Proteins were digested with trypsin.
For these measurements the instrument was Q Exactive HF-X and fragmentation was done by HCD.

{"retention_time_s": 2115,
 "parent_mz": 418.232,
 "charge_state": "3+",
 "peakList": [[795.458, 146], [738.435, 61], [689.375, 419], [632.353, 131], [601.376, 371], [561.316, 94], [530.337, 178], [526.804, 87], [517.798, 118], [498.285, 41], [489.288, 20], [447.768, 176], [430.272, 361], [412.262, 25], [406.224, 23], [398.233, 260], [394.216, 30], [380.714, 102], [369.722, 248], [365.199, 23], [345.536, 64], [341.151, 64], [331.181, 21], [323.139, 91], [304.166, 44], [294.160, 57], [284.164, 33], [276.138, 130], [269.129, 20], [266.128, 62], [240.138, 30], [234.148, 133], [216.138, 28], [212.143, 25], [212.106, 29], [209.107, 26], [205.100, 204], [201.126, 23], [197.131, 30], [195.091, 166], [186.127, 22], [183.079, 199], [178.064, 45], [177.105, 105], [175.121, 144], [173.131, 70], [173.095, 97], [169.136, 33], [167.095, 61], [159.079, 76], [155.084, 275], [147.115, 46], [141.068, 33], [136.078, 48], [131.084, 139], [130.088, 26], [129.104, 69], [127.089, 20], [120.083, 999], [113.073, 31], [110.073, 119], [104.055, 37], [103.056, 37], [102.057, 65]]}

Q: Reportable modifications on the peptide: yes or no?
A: No reportable modification.

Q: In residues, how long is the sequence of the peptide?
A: A total of 12 residues.

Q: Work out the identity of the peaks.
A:
mz,ion
102.057,a1
110.073,imm H
173.095,a2
175.121,y1
183.079,b2-H2O
266.128,int. GHA
294.160,int. VGH
304.166,y2
341.151,b4-H2O
365.199,int. VGHA
369.722,y6²⁺
398.233,y7²⁺
447.768,y8²⁺
489.288,y9-H2O²⁺
517.798,y10-H2O²⁺
526.804,y10²⁺
530.337,y4
601.376,y5
738.435,y6
795.458,y7

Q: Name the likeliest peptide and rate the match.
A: EAGTVGHALLER
Chance of being right: 0.99
Probably co-isolated: FGAMPVSK (2+), giving y1 147.115, b2 205.100, y2 234.148, b3 276.138, y4 430.272, y5 561.316, y6 632.353, y7 689.375